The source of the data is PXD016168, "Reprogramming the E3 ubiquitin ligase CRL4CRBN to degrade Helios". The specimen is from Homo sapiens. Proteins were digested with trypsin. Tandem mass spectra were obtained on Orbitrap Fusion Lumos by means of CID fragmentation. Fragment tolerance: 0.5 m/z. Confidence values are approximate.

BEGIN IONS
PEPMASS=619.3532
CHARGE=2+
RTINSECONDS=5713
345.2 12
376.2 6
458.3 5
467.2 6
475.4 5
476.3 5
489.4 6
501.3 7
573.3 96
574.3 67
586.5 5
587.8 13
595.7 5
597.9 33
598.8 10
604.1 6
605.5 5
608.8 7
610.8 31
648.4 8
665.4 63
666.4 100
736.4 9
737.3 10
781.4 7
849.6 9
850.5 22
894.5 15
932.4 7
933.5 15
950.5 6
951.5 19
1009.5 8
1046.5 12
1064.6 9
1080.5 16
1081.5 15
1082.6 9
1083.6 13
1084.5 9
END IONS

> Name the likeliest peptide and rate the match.
[TMT6plex]-DLDYLTIR, very high

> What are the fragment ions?
y5 (665.4) | b1 (345.2) | b2 (458.3) | b3 (573.3) | b4 (736.4) | b5 (849.6) | b6 (950.5) | y5-NH3 (648.4) | b6-H2O (932.4) | prec-H2O^2 (610.8)

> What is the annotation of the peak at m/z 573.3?
The m/z 573.3 peak is b3, meaning the first 3 residues (DLD), charge 1+.

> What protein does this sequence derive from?
5-taurinomethyluridine-[tRNA] synthase subunit MTO1, mitochondrial (MTO1, Q9Y2Z2), residues 638 to 645.

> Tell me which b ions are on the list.
b1, b2, b3, b4, b5 and b6.